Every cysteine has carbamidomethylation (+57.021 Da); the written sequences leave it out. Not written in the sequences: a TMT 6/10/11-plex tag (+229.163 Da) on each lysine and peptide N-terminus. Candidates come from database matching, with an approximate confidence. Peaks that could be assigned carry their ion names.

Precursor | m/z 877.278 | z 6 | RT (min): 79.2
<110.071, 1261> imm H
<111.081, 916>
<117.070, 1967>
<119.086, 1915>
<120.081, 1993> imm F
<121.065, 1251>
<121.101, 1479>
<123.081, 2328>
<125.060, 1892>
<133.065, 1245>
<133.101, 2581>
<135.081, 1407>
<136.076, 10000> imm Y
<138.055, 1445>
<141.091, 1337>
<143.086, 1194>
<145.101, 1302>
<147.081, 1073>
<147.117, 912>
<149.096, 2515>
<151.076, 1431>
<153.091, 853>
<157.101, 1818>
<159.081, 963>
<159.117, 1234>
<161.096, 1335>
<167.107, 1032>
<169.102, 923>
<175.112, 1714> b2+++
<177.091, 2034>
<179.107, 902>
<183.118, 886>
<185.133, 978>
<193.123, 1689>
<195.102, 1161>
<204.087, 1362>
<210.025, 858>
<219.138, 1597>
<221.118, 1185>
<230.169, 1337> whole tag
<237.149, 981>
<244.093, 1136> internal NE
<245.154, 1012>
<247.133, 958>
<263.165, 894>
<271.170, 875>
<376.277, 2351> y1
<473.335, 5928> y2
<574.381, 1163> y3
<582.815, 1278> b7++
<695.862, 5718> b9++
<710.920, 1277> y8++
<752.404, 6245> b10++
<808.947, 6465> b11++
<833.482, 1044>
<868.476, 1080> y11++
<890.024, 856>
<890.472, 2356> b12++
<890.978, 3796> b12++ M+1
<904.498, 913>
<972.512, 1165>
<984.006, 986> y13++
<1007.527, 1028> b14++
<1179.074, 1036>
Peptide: RHPYFYAPELLYYAEQYNEILTQCCAEADKESCLTPK
Probability correct: 0.90
Mods: only the fixed ones
Chemical formula: C228[13C]12H360N53[15N]3O70S3
Monoisotopic mass: 5257.5808 Da
Backbone bonds with an ion: 13 of 36
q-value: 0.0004
Measured neutral mass: 5257.624 Da
Order not fixed by the main ion series: R1-H2, P3-A7, P8-E9, Y13-A14, E15-C24, C25-A26, E27-D29, K30-L34

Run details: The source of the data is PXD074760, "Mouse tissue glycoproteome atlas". The sample was obtained from Mus musculus. The sample: strain: C57BL/6N; material: small intestine; extract: glycopeptide enriched (ZIC-HILIC); sex: 5 male and 5 female mice plus pooled reference in one TMT set. For digestion, trypsin was used. Tandem mass spectra were obtained on Orbitrap Exploris 240 by means of HCD fragmentation.